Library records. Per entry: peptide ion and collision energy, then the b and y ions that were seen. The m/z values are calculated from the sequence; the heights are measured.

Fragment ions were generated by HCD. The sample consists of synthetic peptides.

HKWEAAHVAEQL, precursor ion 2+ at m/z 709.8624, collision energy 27
[260.160,332] y2
[266.161,694] b2
[389.203,109] y3
[430.712,211] b7++
[452.240,111] b3
[480.246,252] b8++
[515.765,364] b9++
[580.286,649] b10++
[641.333,145] y11++
[644.315,1000] b11++
[696.367,187] y6
[723.357,162] b6
[767.405,100] y7
[838.442,91] y8
[860.416,155] b7
[959.485,285] b8
[967.484,109] y9
[1030.522,217] b9
[1153.564,805] y10
[1159.564,252] b10
[1281.659,154] y11

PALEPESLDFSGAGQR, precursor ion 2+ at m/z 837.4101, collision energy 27
[169.097,245] b2
[175.119,47] y1
[282.181,270] b3
[360.199,19] y3
[411.224,563] b4
[488.258,42] y5
[575.290,48] y6
[632.302,210] y12++
[637.319,31] b6
[696.823,20] y13++
[722.358,121] y7
[724.351,14] b7
[753.365,26] y14++
[950.469,46] y9
[952.462,24] b9
[1037.501,110] y10
[1099.531,18] b10
[1166.544,30] y11
[1263.596,1000] y12
[1392.639,112] y13
[1505.723,64] y14
[1576.760,19] y15

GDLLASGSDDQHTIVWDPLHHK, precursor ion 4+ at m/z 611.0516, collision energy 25
[147.113,71] y1
[173.056,46] b2
[284.172,36] y2
[286.140,623] b3
[316.187,229] y5++
[373.701,35] y6++
[399.224,215] b4
[421.231,35] y3
[466.741,87] y7++
[470.261,134] b5
[504.269,48] y12+++
[516.275,65] y8++
[557.293,67] b6
[572.817,27] y9++
[609.964,73] y15+++
[628.971,309] y16+++
[631.367,219] y5
[657.982,793] y17+++
[681.661,1000] y18+++
[719.355,221] y19+++
[720.012,128] b20+++
[746.394,129] y6
[755.899,34] y12++
[795.393,51] y21+++
[813.413,60] y13++
[870.926,77] y14++
[905.916,49] b17++
[914.442,64] y15++
[932.474,96] y7
[942.953,135] y16++
[986.469,153] y17++
[1021.988,58] y18++

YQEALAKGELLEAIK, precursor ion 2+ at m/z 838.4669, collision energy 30
[147.113,423] y1
[260.197,335] y2
[292.129,1000] b2
[331.234,351] y3
[421.172,531] b3
[431.227,10] b8++
[460.277,225] y4
[492.209,576] b4
[495.748,11] b9++
[500.806,16] y9++
[536.324,34] y10++
[552.290,45] b10++
[573.361,133] y5
[592.866,42] y11++
[605.293,251] b5
[608.832,75] b11++
[628.385,308] y12++
[673.354,223] b12++
[676.330,200] b6
[686.445,134] y6
[692.906,430] y13++
[708.872,189] b13++
[756.935,223] y14++
[765.414,12] b14++
[804.425,66] b7
[815.487,84] y7
[861.446,42] b8
[872.509,889] y8
[990.489,99] b9
[1000.604,601] y9
[1071.641,829] y10
[1103.573,123] b10
[1184.725,392] y11
[1216.657,99] b11
[1255.762,285] y12
[1345.700,122] b12
[1384.805,405] y13
[1416.737,224] b13
[1529.821,85] b14

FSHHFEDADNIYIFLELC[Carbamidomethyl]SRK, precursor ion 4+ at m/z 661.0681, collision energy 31
[147.113,325] y1
[235.108,105] b2
[303.214,57] y2
[328.651,75] b5++
[372.167,63] b3
[390.246,69] y3
[393.172,70] b6++
[396.705,97] y6++
[450.685,333] b7++
[453.247,144] y7++
[486.204,165] b8++
[509.226,156] b4
[526.781,487] y8++
[543.717,271] b9++
[550.277,386] y4
[583.324,432] y9++
[600.739,1000] b10++
[656.294,87] b5
[657.281,542] b11++
[663.361,485] y5
[664.855,794] y10++
[721.397,186] y11++
[738.813,280] b12++
[778.419,279] y12++
[792.403,784] y6
[795.355,109] b13++
[832.386,80] b20+++
[835.932,100] y13++
[871.451,69] y14++
[900.363,84] b7
[905.487,467] y7
[1052.556,576] y8
[1086.427,144] b9
[1165.640,148] y9
[1200.470,257] b10
[1328.703,70] y10
[1476.618,62] b12

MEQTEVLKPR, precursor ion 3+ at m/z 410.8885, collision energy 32
[175.119,157] y1
[200.637,10] y3++
[257.179,37] y4++
[261.090,123] b2
[272.172,763] y2
[306.713,133] y5++
[371.235,59] y6++
[389.149,23] b3
[400.267,595] y3
[421.758,200] y7++
[485.788,57] y8++
[490.197,13] b4
[513.351,1000] y4
[550.309,91] y9++
[612.419,551] y5
[619.239,10] b5
[741.462,384] y6
[842.509,473] y7
[970.568,6] y8

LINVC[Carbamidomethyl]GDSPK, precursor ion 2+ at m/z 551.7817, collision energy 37
[147.113,84] y1
[227.175,308] b2
[244.166,427] y2
[331.198,408] y3
[341.218,212] b3
[440.287,13] b4
[446.225,56] y4
[503.246,278] y5
[663.277,775] y6
[762.345,348] y7
[876.388,1000] y8
[989.472,111] y9

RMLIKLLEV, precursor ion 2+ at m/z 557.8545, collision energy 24
[118.086,111] y1
[247.129,266] y2
[360.213,162] y3
[378.252,127] b6++
[434.794,460] b7++
[499.315,1000] b8++
[514.317,465] b4
[642.412,320] b5
[755.496,404] b6
[868.580,622] b7